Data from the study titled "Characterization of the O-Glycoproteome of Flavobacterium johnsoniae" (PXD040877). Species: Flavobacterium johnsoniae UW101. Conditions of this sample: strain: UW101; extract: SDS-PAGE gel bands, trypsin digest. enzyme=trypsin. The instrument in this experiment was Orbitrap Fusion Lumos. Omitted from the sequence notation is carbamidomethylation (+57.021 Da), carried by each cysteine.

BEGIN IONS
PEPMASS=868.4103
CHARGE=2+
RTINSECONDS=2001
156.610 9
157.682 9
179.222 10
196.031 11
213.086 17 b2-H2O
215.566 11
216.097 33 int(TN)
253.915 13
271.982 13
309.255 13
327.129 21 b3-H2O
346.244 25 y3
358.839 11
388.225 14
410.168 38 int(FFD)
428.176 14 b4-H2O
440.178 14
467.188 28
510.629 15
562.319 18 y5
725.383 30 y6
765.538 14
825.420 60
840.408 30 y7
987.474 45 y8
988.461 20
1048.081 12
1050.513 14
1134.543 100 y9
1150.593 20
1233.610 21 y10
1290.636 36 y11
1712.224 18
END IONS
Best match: ETNTGVFFDYSEKAK
Chance of being right: 0.99
Runners-up: none close
Calculated mass: 1734.8101 Da
Precursor error: -2.3 ppm
Backbone bonds with an ion: 8 of 14
Observed mass: 1734.806 Da
Residues the ladder does not order: E1-T4, S11-E12, K13-K15